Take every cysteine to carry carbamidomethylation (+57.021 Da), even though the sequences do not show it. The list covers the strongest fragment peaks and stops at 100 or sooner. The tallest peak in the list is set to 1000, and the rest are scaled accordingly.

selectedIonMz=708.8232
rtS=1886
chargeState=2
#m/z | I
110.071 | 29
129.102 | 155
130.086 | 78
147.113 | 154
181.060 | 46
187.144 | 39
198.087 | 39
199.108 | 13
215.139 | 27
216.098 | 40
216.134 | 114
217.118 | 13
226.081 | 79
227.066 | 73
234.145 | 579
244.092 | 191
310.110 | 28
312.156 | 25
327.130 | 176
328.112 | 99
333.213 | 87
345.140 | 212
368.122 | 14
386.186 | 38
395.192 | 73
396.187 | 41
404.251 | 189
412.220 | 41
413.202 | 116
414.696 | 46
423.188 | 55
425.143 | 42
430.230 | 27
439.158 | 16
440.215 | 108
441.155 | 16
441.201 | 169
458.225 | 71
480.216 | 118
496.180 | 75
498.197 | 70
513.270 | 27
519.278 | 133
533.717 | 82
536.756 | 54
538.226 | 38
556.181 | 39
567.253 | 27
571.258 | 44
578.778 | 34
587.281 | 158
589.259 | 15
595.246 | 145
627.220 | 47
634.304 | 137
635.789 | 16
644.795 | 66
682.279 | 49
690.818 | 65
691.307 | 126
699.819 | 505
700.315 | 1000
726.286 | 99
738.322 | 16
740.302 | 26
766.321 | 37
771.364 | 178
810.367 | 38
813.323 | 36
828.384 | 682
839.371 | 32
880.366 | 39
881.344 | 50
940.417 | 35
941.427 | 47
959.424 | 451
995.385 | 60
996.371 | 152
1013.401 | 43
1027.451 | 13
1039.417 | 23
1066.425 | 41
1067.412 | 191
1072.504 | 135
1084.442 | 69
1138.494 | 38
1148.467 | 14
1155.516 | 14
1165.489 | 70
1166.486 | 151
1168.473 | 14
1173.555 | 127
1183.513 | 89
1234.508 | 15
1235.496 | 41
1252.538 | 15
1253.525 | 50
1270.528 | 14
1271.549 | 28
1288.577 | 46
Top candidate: QDTLMGHDDAVSK (0.99)
Molecular formula: C57H93N17O23S
Monoisotopic mass: 1415.6351 Da
Error: -2.3 ppm
Bonds covered: 12 of 12
From protein: Protein FAN (NSMAF, Q92636)
Organism: Homo sapiens
Residues whose order the peaks leave open: none
Interpreted peaks:
y1: 147.113
y2: 234.145
y3: 333.213
y4: 404.251
y5: 519.278
y6: 634.304
y7: 771.364
y7++: 386.186
y8: 828.384
y8++: 414.696
y9: 959.424
y9++: 480.216
y10: 1072.504
y10++: 536.756
y11: 1173.555
y11++: 587.281
y12: 1288.577
y12++: 644.795
b2: 244.092
b3: 345.140
b4: 458.225
b5: 589.259
b9: 1013.401
b10: 1084.442
b11: 1183.513
b12: 1270.528
y1-H2O: 129.102
y1-NH3: 130.086
y2-H2O: 216.134
y2-NH3: 217.118
y8-H2O: 810.367
y12-NH3: 1271.549
y12-H2O++: 635.789
b2-H2O: 226.081
b2-NH3: 227.066
b3-H2O: 327.130
b3-NH3: 328.112
b4-H2O: 440.215
b4-NH3: 441.201
b5-H2O: 571.258
b7-NH3: 766.321
b8-H2O: 880.366
b8-NH3: 881.344
b9-H2O: 995.385
b9-NH3: 996.371
b9-H2O++: 498.197
b10-H2O: 1066.425
b10-NH3: 1067.412
b10-H2O++: 533.717
b11-H2O: 1165.489
b11-NH3: 1166.486
a2: 216.098
a4: 430.230
a11: 1155.516
parent-H2O++: 699.819
parent-NH3++: 700.315
int(TL-CO): 187.144
int(TL): 215.139
int(HDD): 368.122
int(GHDD): 425.143
int(HDDA): 439.158
int(MGHD): 441.155
immonium H: 110.071

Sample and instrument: Organism: Homo sapiens. Peptides were generated by digestion with trypsin. Fragmentation mode: HCD.